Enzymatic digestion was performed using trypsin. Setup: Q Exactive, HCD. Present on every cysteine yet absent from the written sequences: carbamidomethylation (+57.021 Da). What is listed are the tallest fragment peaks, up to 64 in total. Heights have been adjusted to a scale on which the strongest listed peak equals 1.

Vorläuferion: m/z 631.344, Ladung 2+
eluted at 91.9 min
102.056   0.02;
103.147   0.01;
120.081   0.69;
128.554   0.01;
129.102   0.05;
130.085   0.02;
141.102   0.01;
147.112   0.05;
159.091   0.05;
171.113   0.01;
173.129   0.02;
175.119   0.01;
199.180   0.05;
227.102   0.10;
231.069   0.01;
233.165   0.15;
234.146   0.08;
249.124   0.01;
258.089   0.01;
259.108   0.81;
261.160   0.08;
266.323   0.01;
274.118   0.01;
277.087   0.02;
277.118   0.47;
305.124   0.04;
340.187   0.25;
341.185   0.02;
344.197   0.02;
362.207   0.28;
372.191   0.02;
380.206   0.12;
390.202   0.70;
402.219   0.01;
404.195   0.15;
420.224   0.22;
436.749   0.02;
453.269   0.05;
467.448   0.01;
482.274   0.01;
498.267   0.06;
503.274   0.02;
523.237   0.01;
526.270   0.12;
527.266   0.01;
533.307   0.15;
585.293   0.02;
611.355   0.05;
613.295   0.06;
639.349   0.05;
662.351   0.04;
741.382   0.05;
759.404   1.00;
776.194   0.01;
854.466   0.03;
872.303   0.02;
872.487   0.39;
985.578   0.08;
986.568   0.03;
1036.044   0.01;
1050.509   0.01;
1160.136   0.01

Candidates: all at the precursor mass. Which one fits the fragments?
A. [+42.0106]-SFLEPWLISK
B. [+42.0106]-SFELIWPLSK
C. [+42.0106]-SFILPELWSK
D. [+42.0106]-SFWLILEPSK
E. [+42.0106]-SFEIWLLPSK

Candidate C, [+42.0106]-SFILPELWSK.

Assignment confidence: near certain
Fragment ions: 147.11 y1; 234.15 y2; 420.22 y3; 533.31 y4; 662.35 y5; 759.40 y6; 380.21 y6 2+; 872.49 y7; 436.75 y7 2+; 985.58 y8; 277.12 b2; 390.20 b3; 129.10 y1-H2O; 130.09 y1-NH3; 402.22 y3-H2O; 259.11 b2-H2O; 372.19 b3-H2O; 102.06 a1; 249.12 a2; 362.21 a3; 227.10 int PE; 233.17 int FI-CO; 261.16 int FI; 274.12 int WS; 340.19 int LPE; 453.27 int ILPE; 526.27 int PELW; 613.30 int PELWS; 120.08 imm(F); 159.09 imm(W)